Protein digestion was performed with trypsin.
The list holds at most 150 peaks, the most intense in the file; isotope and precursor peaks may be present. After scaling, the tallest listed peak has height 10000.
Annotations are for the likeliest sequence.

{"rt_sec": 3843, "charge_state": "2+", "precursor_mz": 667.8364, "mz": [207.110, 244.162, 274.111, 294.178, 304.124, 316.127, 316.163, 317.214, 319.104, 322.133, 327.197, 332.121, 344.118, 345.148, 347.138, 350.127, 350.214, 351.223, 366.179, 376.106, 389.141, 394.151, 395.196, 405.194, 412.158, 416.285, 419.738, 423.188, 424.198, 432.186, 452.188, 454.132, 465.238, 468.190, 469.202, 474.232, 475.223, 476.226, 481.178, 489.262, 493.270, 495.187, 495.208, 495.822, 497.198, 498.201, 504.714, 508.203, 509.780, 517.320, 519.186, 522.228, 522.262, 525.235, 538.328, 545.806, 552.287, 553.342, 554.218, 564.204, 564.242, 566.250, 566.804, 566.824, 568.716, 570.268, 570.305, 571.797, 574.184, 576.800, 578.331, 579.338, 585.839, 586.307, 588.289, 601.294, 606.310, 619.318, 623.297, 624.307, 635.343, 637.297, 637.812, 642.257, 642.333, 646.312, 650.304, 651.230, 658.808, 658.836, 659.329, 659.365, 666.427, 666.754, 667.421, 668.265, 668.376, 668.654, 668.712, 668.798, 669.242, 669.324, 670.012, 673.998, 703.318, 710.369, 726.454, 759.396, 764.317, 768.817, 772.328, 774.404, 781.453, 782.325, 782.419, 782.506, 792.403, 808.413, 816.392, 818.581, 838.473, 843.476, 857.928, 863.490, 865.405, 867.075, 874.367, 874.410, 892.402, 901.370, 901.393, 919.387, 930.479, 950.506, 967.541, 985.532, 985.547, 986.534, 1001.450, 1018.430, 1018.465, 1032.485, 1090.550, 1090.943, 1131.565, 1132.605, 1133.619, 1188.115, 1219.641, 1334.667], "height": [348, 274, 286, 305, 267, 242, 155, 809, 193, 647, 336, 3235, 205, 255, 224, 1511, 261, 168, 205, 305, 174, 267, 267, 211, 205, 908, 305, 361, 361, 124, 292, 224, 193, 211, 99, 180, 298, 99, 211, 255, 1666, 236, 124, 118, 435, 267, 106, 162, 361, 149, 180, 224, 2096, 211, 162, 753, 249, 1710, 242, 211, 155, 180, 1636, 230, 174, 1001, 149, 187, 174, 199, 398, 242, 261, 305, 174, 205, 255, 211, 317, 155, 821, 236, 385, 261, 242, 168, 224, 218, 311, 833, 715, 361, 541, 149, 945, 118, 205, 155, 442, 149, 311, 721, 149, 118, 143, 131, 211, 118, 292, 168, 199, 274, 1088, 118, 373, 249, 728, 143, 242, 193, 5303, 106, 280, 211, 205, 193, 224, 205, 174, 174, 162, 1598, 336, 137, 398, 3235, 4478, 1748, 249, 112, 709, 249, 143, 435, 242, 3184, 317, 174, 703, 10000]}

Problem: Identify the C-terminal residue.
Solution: K = lysine.

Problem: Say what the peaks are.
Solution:
317.214: y3
322.133: a3
332.121: b3-H2O
350.127: b3
350.214: internal LHV
416.285: y4
419.738: y8++
469.202: a4
493.270: y9++
497.198: b4
498.201: b4 13C
553.342: y5
554.218: b5
566.804: y10++
651.230: b6-H2O
658.836: prec-H2O++
659.329: prec-NH3++
764.317: b7-H2O
781.453: y7
782.325: b7
838.473: y8
901.370: b8-H2O
919.387: b8
967.541: y9-H2O
985.547: y9
1018.465: b9
1131.565: b10
1132.605: y10
1219.641: y11
1334.667: prec

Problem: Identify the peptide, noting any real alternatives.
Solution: DSFFGDLHVLGK (99%)

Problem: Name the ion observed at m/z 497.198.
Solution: m/z 497.198 is b4: the first 4 residues (DSFF), charge 1+.

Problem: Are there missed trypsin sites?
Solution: No.

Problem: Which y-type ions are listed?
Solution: y3, y4, y5, y7, y8, y9, y10 and y11.

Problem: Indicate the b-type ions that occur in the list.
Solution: b3, b4, b5, b7, b8, b9 and b10.